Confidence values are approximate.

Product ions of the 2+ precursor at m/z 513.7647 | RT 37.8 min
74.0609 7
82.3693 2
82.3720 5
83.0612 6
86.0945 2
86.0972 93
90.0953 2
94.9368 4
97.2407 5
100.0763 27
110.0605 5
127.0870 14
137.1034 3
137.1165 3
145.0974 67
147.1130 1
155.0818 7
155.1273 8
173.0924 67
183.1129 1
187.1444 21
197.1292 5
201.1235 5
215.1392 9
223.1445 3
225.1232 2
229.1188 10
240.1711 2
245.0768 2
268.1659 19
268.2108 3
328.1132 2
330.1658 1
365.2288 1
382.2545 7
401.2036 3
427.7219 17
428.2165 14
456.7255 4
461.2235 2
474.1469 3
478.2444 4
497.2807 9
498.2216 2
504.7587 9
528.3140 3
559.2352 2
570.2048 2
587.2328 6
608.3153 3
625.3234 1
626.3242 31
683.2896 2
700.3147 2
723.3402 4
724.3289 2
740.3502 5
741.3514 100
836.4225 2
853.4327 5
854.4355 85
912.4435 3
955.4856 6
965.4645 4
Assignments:
y1	155.1273
y2	268.2108
y3	382.2545
y4	497.2807
y5	626.3242
y6	741.3514
y7	854.4355
y7^2	427.7219
y8	955.4856
y8^2	478.2444
b2	173.0924
b4	401.2036
y1-H2O	137.1165
y3-NH3	365.2288
y5-H2O	608.3153
y6-H2O	723.3402
y6-NH3	724.3289
y7-H2O	836.4225
b2-H2O	155.0818
b3-H2O	268.1659
a2	145.0974
precursor-H2O^2	504.7587
TL-CO internal	187.1444
TL-H2O internal	197.1292
LD-CO internal	201.1235
TL internal	215.1392
LD internal	229.1188
DE internal	245.0768
TLD internal	330.1658
DEDN internal	474.1469
T immonium	74.0609
L/I immonium	86.0972
Call: ATLDEDNLK(+8), probability 0.99
Modified residues: a heavy SILAC label on K9; Matched intensity: 81%; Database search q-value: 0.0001; From protein: Heat shock 70 kDa protein cognate 4 (Hsc70-4, P11147); Position in protein: 551-559; Species: Drosophila melanogaster; Measured neutral mass: 1025.515 Da

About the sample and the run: Sampled organism(s): Drosophila melanogaster. Experimental condition: strain: S2R+; material: cells; silac mix: Hakai knockdown (heavy) vs lacZ control knockdown (light), forward. Digested with trypsin. The measurements used Q Exactive Plus as the mass spectrometer and HCD for fragmentation.